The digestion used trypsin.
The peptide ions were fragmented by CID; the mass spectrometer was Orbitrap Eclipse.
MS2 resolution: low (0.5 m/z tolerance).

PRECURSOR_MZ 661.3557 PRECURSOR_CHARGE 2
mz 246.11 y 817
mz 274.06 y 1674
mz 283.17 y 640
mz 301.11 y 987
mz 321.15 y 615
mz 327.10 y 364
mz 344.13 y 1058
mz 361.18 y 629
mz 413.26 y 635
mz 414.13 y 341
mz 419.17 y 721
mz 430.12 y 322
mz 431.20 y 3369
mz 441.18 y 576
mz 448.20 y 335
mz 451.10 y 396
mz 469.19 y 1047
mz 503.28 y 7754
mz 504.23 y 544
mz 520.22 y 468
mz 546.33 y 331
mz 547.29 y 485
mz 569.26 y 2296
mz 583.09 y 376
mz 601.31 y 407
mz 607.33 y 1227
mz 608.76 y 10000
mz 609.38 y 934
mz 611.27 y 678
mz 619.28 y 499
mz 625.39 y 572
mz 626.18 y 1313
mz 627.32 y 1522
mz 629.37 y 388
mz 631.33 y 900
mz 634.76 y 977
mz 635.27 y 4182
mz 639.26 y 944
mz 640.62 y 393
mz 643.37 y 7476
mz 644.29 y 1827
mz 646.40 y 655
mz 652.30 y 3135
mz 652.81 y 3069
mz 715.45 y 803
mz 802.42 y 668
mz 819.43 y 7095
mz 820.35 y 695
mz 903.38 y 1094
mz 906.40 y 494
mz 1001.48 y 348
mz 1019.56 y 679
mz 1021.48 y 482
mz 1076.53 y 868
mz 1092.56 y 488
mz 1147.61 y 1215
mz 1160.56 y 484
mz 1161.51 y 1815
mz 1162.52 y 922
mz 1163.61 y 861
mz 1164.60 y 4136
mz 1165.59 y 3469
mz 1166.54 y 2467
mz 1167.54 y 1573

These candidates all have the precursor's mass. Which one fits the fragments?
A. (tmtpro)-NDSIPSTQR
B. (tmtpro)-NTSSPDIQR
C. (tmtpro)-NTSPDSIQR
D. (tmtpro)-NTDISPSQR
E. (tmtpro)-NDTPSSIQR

Answer C: (tmtpro)-NTSPDSIQR. Tally of matched b and y ions: 5 for A, 9 for B, 11 for C, 8 for D and 9 for E.

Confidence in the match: very high, 99%
Fragment assignments: 419.17 -> b1, 503.28 -> y4, 504.23 -> y4 M+1, 520.22 -> b2, 601.31 -> y5-NH3, 607.33 -> b3, 652.30 -> prec-H2O(2+), 715.45 -> y6, 819.43 -> b5, 820.35 -> b5 M+1, 903.38 -> y8, 906.40 -> b6, 1001.48 -> b7-H2O, 1019.56 -> b7, 1147.61 -> b8